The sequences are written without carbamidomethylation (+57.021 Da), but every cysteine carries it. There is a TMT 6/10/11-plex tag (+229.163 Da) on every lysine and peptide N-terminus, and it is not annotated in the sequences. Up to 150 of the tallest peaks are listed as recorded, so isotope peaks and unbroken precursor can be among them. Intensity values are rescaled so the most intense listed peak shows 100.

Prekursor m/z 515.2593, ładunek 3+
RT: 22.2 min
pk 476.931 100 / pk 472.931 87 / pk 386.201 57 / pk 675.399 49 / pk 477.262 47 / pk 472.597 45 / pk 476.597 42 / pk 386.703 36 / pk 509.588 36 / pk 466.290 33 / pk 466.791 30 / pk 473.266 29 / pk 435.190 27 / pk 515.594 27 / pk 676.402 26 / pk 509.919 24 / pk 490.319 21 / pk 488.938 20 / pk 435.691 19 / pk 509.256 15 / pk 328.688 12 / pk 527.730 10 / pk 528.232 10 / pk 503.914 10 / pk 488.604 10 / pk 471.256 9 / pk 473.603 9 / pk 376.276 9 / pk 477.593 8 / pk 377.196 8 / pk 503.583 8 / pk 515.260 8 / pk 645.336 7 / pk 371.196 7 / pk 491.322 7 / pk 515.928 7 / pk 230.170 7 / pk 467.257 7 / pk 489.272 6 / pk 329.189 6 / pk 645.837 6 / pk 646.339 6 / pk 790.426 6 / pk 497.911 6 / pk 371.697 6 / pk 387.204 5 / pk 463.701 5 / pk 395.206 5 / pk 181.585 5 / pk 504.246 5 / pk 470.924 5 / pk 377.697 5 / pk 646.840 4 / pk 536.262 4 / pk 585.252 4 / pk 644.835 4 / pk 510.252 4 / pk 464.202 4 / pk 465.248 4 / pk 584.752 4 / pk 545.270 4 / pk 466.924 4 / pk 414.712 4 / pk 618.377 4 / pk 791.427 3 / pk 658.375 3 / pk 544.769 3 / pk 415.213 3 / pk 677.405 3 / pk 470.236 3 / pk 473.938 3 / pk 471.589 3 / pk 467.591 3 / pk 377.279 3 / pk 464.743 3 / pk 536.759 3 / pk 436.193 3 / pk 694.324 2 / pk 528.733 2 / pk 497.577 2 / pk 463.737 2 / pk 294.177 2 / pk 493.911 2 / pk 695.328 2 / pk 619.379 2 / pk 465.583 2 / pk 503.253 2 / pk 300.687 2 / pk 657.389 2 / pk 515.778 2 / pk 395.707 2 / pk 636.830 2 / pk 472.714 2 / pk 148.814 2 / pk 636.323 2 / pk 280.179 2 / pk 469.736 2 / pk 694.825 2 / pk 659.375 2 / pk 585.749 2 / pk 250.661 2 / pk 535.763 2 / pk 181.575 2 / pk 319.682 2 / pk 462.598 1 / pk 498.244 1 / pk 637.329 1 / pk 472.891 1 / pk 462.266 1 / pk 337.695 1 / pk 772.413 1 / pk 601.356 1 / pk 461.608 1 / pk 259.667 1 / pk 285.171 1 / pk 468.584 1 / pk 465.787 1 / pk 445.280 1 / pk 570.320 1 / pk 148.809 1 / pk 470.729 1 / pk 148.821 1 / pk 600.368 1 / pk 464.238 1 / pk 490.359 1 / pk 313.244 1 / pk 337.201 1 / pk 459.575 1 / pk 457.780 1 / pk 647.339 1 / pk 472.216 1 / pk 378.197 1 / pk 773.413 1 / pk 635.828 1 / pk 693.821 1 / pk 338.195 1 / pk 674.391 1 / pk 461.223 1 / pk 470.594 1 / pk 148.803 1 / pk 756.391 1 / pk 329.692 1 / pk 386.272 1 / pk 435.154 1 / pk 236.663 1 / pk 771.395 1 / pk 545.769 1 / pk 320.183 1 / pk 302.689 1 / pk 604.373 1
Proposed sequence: RNSS(ph)DGQNK - 0.90 / RNS(ph)SDGQNK - 0.10
Mass error: +0.2 ppm | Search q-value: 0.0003 | Source protein: AP2 domain transcription factor AP2-L, putative (PF3D7_0730300, Q8IBF6) | Protein positions: 945-953 | Taxon: Plasmodium falciparum | Neutral mass: 1542.756 Da | Order not shown by the fragments: none
Matched peaks, taking the likeliest candidate:
230.17 cleaved tag
250.66 b2²⁺
285.17 b3-H2O²⁺
294.18 b3²⁺
328.69 b4-H3PO4²⁺
329.19 b4-H3PO4²⁺ M+1
329.69 b4-H3PO4²⁺ M+2
376.28 y1
377.28 y1 M+1
386.20 b5-H3PO4²⁺
386.27 b1
386.70 b5-H3PO4²⁺ M+1
387.20 b5-H3PO4²⁺ M+2
414.71 b6-H3PO4²⁺
415.21 b6-H3PO4²⁺ M+1
435.19 b5²⁺
435.69 b5²⁺ M+1
436.19 b5²⁺ M+2
463.70 b6²⁺
464.20 b6²⁺ M+1
490.32 y2
491.32 y2 M+1
509.26 prec-H2O³⁺
509.59 prec-NH3³⁺
509.92 prec-NH3³⁺ M+1
510.25 prec-NH3³⁺ M+2
515.26 prec³⁺
527.73 b7²⁺
528.23 b7²⁺ M+1
528.73 b7²⁺ M+2
535.76 b8-H3PO4²⁺
570.32 b3-NH3
584.75 b8²⁺
585.25 b8²⁺ M+1
585.75 b8²⁺ M+2
600.37 y3-H2O
601.36 y3-NH3
618.38 y3
619.38 y3 M+1
657.39 y4-H2O
658.38 y4-NH3
659.38 y4-NH3 M+1
675.40 y4
676.40 y4 M+1
677.41 y4 M+2
771.40 b5-H3PO4
772.41 y5-H2O
773.41 y5-H2O M+1
790.43 y5
791.43 y5 M+1

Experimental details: Origin (species): Plasmodium falciparum 3D7. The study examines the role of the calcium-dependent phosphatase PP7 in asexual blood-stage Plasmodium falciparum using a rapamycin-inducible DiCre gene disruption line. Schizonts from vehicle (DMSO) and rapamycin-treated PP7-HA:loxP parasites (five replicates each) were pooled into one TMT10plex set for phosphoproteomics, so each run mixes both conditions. Conditions of this sample: strain: 3D7 DiCre PP7-HA:loxP; material: schizonts (saponin-lysed parasite pellet); medium: RPMI 1640 with Albumax II in human erythrocytes; extract: SMOAC phosphopeptide enrichment, basic reversed-phase fractionation; tmt channels: vehicle (DMSO) vs rapamycin-induced PP7 disruption, 5 each; fraction: fraction 4. Enzyme: trypsin. Instrument: Orbitrap Eclipse; fragmentation: CID.